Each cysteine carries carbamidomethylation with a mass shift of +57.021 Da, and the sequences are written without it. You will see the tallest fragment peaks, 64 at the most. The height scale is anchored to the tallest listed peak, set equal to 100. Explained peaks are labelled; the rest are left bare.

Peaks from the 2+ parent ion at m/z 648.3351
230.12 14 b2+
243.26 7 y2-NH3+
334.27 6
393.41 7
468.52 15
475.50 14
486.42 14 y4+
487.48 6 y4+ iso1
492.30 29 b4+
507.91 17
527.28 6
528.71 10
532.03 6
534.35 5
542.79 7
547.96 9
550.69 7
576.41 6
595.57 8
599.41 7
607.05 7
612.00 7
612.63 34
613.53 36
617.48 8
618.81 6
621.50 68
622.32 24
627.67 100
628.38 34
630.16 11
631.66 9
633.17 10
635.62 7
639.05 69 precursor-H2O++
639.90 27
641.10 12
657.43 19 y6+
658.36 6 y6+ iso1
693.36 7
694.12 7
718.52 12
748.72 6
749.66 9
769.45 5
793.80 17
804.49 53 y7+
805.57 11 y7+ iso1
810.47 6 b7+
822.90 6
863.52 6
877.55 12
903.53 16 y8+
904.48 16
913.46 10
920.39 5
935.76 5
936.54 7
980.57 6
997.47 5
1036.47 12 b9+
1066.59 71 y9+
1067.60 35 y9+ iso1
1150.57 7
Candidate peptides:
1) TQYVFGNPELK 0.99
Mods: none
Calculated monoisotopic mass: 1294.6558 Da
Error: -0.1 ppm
Bonds covered: 6 of 10
Source protein: Uncharacterized protein (B2M23_00660, A0AAC9QR19)

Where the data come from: The sample originates from Eubacterium limosum. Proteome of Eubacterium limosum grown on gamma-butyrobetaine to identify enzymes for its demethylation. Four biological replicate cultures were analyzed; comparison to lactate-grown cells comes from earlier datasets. Peptides were produced with trypsin as the protease. The experiment used Orbitrap Fusion as its mass spectrometer. Fragments were measured at unit resolution, so match them within 0.5 m/z.